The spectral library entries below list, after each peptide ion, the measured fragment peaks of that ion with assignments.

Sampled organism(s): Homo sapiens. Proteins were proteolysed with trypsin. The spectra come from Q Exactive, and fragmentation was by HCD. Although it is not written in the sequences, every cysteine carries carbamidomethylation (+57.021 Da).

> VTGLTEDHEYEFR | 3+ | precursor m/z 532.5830
110.071 19 imm(H)
120.081 10 imm(F)
128.107 48
129.102 31
143.118 100 internal-GL-CO
171.113 32 internal-GL
173.128 66 a2
175.119 23 y1
201.123 48 b2
235.119 14
240.134 12 b3-H2O
254.149 10 internal-TGL-H2O
272.160 17 internal-TGL
286.139 10
322.187 65 y2
440.700 24 y6²⁺
451.228 11 y3
498.214 19 y7²⁺
518.792 10
550.791 12
553.729 14 y8-H2O²⁺
562.733 11 y8²⁺
567.318 21
599.316 47
604.254 12 y9-H2O²⁺
613.259 63 y9²⁺
614.299 32
615.294 13
669.800 15 y10²⁺
689.305 14 y11-H2O²⁺
698.311 52 y11²⁺
739.830 12 y12-H2O²⁺
740.330 14 y12-H2O²⁺ 13C
743.333 47 y5
748.834 39 y12²⁺
749.336 40 y12²⁺ 13C
880.392 59 y6
995.419 48 y7
1124.462 33 y8
1225.508 37 y9
P(correct): 99%